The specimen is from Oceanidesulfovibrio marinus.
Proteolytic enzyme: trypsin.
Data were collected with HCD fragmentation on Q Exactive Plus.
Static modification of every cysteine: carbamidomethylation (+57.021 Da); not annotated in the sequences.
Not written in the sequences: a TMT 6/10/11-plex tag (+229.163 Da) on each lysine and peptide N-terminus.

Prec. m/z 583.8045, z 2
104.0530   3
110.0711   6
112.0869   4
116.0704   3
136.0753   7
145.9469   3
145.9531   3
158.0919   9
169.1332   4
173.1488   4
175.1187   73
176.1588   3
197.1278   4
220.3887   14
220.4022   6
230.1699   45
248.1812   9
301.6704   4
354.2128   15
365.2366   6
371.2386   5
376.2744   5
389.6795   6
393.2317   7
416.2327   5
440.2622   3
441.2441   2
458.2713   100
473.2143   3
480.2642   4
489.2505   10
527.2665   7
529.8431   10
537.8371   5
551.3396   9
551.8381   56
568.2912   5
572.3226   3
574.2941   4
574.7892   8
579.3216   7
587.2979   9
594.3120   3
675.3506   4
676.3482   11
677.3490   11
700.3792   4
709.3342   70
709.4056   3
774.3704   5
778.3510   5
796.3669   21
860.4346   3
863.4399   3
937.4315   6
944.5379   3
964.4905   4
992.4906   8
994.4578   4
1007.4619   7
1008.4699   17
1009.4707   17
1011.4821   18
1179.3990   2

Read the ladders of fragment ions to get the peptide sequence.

Taking the precursor at m/z 583.8045 with its charge of 2+, we get a neutral mass of 1165.594 Da.

The y-ion series, read from the C-terminus, with a start of 19.018 (water plus a proton):
y1 175.1187: +156.1009 = R
y3 371.2386: +196.1199 = a mass that would fit P + V
y4 458.2713: +87.0327 = S
y? 774.3704: +316.0991 = a stretch of undetermined residues
Mass difference, last y ion to MH+: 392.23 = Y with the terminal +229.16

We read the b series from the N-terminus, starting from a proton (1.007):
b1 393.2317: +392.2244 = Y with the terminal +229.16
b2 480.2642: +87.0325 = S
b3 594.3120: +114.0478 = N
b4 709.3342: +115.0222 = D
b5 796.3669: +87.0327 = S
b7 992.4906: +196.1237 = a mass that would fit P + V
Step from the final b ion to the whole peptide (MH+ - H2O): 156.10 = R

These steps get as far as YSNDS(196.1237 Da)R, leaving the gaps open.

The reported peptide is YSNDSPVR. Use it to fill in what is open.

PV accounts for the 196.1237 gap (calc. 196.121).
The whole peptide comes to 1165.593 Da, against 1165.594 measured.

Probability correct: 99%
Fragment ions:
immonium R-NH3	112.09
immonium Y	136.08
y1-NH3	158.09
internal PV-CO	169.13
y1	175.12
internal PV	197.13
cleaved tag	230.17
y3-NH3	354.21
a1	365.24
y3	371.24
b1	393.23
y4-H2O	440.26
y4-NH3	441.24
y4	458.27
b2	480.26
b3	594.31
b4	709.33
y7	774.37
b5-H2O	778.35
b5	796.37
a7	964.49
b7	992.49